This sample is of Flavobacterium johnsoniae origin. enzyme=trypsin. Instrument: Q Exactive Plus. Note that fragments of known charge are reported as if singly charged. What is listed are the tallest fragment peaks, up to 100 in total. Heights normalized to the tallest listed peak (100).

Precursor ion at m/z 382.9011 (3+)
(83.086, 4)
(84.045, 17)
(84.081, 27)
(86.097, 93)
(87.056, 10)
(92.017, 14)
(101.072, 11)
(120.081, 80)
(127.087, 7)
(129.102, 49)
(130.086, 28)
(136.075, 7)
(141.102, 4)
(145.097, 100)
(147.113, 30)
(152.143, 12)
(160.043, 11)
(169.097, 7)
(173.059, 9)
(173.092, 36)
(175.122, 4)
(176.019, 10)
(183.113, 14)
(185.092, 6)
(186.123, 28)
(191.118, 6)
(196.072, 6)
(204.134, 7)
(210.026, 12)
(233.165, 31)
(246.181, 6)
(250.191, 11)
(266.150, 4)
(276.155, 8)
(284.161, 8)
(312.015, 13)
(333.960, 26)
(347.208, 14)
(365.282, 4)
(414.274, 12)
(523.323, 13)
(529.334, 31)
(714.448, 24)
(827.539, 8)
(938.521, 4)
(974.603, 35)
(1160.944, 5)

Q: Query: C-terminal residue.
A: Lysine, K.

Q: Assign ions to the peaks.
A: 84.081 = imm K-NH3, 86.097 = imm L/I, 120.081 = imm F, 129.102 = y_1-H2O, 130.086 = y_1-NH3, 145.097 = a_2, 147.113 = y_1, 173.092 = b_2, 185.092 = internal PS, 246.181 = y_2, 266.150 = internal PSV-H2O, 284.161 = internal PSV, 414.274 = y_7++, 523.323 = y_9++, 529.334 = y_5, 714.448 = y_6, 827.539 = y_7, 974.603 = y_8

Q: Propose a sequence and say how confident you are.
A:
1. TAFIK[Carbamidomethyl]PSVVK (probable, 90%)

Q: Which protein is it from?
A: Small ribosomal subunit protein bS21 (rpsU, A5FIL0), residues 36 to 45.

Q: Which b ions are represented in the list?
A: b2.

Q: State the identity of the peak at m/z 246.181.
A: m/z 246.181 is due to y_2, that is, the last 2 residues (VK), charge 1+.